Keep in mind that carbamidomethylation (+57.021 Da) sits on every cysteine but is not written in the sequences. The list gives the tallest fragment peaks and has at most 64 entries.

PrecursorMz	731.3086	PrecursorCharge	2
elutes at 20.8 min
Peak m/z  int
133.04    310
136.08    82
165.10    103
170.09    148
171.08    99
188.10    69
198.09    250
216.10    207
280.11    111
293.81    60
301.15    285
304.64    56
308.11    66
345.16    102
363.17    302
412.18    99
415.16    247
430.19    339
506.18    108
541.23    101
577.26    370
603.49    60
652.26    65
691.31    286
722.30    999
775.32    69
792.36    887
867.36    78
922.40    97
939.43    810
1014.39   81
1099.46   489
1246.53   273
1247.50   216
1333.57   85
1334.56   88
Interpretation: QSFCFTNFEN[-17.0265]GK
Certainty: favoured
Competing matches: none found
Peak labels: 301.15 [y3+]; 430.19 [y4+]; 577.26 [y5+]; 691.31 [y6+]; 792.36 [y7+]; 939.43 [y8+]; 1099.46 [y9+]; 1246.53 [y10+]; 216.10 [b2+]; 363.17 [b3+]; 412.18 [y4-H2O+]; 922.40 [y8-NH3+]; 541.23 [y9-H2O++]; 198.09 [b2-H2O+]; 345.16 [b3-H2O+]; 506.18 [b4-NH3+]; 652.26 [b5-H2O+]; 188.10 [a2+]; 722.30 [parent-H2O++]; 280.11 [int. FC-CO]; 308.11 [int. FC]; 133.04 [imm. C(cam)]

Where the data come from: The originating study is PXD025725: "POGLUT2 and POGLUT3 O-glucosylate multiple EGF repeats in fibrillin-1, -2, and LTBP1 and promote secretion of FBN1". The sample was sourced from Homo sapiens. Sample details: strain: HEK293T; material: recombinant protein purified from conditioned medium; genotype: wild type; protein: FBN2 C-terminal fragment. The peptides result from digestion with trypsin. Recorded with HCD fragmentation (instrument: Q Exactive).